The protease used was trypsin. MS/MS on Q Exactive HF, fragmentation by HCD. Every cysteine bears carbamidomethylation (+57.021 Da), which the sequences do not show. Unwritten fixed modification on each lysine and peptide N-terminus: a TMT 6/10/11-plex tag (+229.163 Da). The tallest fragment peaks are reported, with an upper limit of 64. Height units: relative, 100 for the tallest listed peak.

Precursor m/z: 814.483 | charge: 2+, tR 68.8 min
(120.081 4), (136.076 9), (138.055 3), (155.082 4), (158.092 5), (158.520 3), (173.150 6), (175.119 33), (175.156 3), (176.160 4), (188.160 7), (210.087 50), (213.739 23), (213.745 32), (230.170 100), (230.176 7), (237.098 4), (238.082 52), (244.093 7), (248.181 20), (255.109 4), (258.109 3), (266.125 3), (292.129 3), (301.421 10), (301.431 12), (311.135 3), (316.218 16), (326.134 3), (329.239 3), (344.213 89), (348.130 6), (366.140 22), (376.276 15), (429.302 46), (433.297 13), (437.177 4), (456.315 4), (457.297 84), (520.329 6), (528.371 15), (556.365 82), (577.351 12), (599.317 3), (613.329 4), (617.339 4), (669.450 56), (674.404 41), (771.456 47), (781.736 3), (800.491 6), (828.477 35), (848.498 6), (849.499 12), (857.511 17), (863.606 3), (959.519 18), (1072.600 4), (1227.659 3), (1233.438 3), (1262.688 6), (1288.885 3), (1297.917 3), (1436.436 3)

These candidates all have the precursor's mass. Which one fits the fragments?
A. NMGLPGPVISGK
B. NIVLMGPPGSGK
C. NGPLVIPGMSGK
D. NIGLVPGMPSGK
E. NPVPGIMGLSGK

B, peptide NIVLMGPPGSGK.

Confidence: 99%
Marked peaks: internal GP at 155.082, whole tag at 230.170, a1 at 316.218, b1 at 344.213, y1 at 376.276, a2 at 429.302, y2 at 433.297, b2 at 457.297, y3 at 520.329, a3 at 528.371, b3 at 556.365, y4 at 577.351, b4 at 669.450, y5 at 674.404, y6 at 771.456, b5 at 800.491, y7 at 828.477, b6 at 857.511, y8 at 959.519, y9 at 1072.600